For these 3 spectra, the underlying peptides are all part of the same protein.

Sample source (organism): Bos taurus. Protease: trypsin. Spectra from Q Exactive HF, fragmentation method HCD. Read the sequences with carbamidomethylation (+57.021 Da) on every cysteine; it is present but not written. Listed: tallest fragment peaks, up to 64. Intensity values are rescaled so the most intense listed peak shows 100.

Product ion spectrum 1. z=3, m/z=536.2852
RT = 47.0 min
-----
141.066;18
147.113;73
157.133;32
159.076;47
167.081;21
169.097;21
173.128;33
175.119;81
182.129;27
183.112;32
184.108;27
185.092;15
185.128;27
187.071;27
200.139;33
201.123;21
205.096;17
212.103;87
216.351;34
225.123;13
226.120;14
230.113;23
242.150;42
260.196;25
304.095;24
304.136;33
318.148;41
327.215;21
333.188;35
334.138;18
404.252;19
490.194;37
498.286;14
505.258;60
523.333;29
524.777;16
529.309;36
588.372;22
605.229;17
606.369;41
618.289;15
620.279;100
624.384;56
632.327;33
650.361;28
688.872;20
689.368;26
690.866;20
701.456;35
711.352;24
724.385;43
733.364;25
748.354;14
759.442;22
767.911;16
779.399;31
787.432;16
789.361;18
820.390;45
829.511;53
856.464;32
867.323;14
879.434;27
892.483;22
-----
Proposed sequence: RIGPVTYSIDGCIR
Confidence in the match: confident, 99%
Peak annotations:
- y1, 175.119
- b3, 327.215
- y4, 505.258
- b5, 523.333
- b6-H2O, 606.369
- y5, 620.279
- b6, 624.384
- y6, 733.364
- b7, 787.432
- y7, 820.390
- b8-H2O, 856.464

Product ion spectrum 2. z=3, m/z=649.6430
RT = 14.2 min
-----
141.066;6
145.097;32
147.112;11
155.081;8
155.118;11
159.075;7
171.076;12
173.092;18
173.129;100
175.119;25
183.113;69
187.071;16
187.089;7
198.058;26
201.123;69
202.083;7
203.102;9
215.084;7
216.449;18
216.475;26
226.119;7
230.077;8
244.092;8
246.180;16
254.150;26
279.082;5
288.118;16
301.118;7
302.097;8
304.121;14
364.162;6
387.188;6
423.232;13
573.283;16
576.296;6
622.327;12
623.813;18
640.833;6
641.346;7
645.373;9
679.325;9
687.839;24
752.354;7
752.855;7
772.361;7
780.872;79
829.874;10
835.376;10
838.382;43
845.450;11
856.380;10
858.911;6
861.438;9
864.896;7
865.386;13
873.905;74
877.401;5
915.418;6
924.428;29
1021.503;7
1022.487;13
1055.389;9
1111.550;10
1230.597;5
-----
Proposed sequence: VTADGEQTGQDAERTNVR
Confidence in the match: confident, 99%
Peak annotations:
- int TG-H2O, 141.066
- int TA-CO, 145.097
- int TA-H2O, 155.081
- int TG, 159.075
- int TA, 173.092
- a2, 173.129
- y1, 175.119
- b2-H2O, 183.113
- int AD, 187.071
- b2, 201.123
- int QD, 244.092
- b3-H2O, 254.150
- int TAD, 288.118
- int DGE, 302.097
- b4, 387.188
- y7^2, 423.232
- y10^2, 573.283
- y11^2, 623.813
- y5, 645.373
- y12-NH3^2, 679.325
- y12^2, 687.839
- y13^2, 752.354
- y13^2 iso1, 752.855
- y14-NH3^2, 772.361
- y14^2, 780.872
- y15-NH3^2, 829.874
- y15^2, 838.382
- y7, 845.450
- y16-H2O^2, 864.896
- y16-NH3^2, 865.386
- y16^2, 873.905
- y17-H2O^2, 915.418
- y17^2, 924.428

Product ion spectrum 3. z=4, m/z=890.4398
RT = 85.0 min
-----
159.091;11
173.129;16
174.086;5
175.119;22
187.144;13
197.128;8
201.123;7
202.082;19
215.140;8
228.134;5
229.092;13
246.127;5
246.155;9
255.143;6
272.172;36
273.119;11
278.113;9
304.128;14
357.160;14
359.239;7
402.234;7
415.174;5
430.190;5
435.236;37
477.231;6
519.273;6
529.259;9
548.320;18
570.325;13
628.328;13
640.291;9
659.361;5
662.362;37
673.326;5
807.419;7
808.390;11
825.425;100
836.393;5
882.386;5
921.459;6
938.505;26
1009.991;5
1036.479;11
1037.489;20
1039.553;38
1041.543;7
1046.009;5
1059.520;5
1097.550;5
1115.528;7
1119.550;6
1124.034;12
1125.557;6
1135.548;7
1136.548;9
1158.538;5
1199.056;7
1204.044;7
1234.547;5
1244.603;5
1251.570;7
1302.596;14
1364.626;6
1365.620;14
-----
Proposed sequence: SLDNVVYKPWQYHAVTDTECLTLYNIYPR
Confidence in the match: confident, 99%
Peak annotations:
- imm. W, 159.091
- a2, 173.129
- y1, 175.119
- int LT-CO, 187.144
- int LT-H2O, 197.128
- b2, 201.123
- int LT, 215.140
- int NI, 228.134
- y2-NH3, 255.143
- y2, 272.172
- int YN, 278.113
- b4, 430.190
- y3, 435.236
- b5, 529.259
- y4, 548.320
- b6, 628.328
- y5, 662.362
- y6-NH3, 808.390
- y6, 825.425
- y7, 938.505
- y8, 1039.553
- b18^2, 1059.520
- b19-NH3^2, 1115.528
- b19^2, 1124.034
- b20^2, 1204.044
- b21-H2O^2, 1251.570
- b22-NH3^2, 1302.596

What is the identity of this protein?
Laminin subunit alpha-2 (LAMA2, F1MMT2).